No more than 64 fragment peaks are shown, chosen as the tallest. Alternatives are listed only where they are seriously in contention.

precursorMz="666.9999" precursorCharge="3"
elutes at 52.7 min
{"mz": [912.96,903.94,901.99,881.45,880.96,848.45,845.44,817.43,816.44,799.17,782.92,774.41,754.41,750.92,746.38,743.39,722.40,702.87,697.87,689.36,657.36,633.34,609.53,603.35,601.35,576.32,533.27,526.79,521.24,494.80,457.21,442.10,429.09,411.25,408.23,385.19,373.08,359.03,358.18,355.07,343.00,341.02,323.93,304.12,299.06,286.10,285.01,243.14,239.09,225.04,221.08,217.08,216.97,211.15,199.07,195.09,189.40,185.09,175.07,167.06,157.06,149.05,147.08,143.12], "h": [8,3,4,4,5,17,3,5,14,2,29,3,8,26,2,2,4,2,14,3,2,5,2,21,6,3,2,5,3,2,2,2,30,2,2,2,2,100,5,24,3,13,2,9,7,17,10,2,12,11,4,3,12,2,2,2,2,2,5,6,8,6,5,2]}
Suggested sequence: SSEMGIENVILGM(+15.99)PHRGR - 90%
Modified residues: oxidation on M13
Matched intensity: 37%
Cleavages seen: 8 of 17
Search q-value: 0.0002
Protein: 2-oxoglutarate dehydrogenase-like, mitochondrial (Ogdhl, E9Q7L0)
Protein positions: 303-320
Protein's organism: Mus musculus
Neutral mass: 1997.978 Da
Fragment annotation: a2 = 147.08 | b2-H2O = 157.06 | b2 = 175.07 | b3-H2O = 286.10 | b3 = 304.12 | y9-CH4SO^2 = 494.80 | y9^2 = 526.79 | y10^2 = 576.32 | y11-CH4SO^2 = 601.35 | y11^2 = 633.34 | y12-NH3^2 = 689.36 | y12^2 = 697.87 | y14-CH4SO^2 = 750.92 | y13^2 = 754.41 | y14-NH3^2 = 774.41 | y14^2 = 782.92 | y15-CH4SO^2 = 816.44 | y15^2 = 848.45 | y16-CH4SO^2 = 880.96 | b17-H2O^2 = 903.94 | y16^2 = 912.96

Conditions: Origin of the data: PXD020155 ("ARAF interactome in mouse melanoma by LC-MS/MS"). In terms of species, the sample is from Mus musculus. Recorded for this sample: strain: NRAS-mutated mouse melanoma cells; material: cultured melanoma cells; medium: HAM F-12 with 10% fetal bovine serum; extract: anti-ARAF immunoprecipitation, on-bead tryptic digest. The digestion used trypsin. These are HCD spectra acquired on Q Exactive HF-X.